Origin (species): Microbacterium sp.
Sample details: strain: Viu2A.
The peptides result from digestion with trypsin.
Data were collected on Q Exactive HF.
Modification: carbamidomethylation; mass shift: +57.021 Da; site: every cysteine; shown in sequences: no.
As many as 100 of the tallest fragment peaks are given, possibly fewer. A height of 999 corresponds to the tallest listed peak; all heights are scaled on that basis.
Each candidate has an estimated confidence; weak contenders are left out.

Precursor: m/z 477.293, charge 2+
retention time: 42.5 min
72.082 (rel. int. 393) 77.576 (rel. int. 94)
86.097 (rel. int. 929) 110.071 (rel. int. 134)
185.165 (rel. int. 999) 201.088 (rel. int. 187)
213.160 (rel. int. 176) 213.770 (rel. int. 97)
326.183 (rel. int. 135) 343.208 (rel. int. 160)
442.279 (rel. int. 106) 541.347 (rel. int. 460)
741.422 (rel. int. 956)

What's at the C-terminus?
Arginine [R].

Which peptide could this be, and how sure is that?
- VIAEVVPAR (confident)

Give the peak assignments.
immonium V: 72.082
immonium L/I: 86.097
a2: 185.165
internal-AE: 201.088
b2: 213.160
y3-NH3: 326.183
y3: 343.208
y4: 442.279
y5: 541.347
y7: 741.422

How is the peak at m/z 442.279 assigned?
The peak at m/z 442.279 is assigned to y4, which represents the last 4 residues (VPAR), charge 1+.

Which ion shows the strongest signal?
The annotation at m/z 185.165 is a2, which stands for the first 2 residues (VI), charge 1+, minus CO.

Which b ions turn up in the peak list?
b2.

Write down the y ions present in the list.
y3, y4, y5 and y7.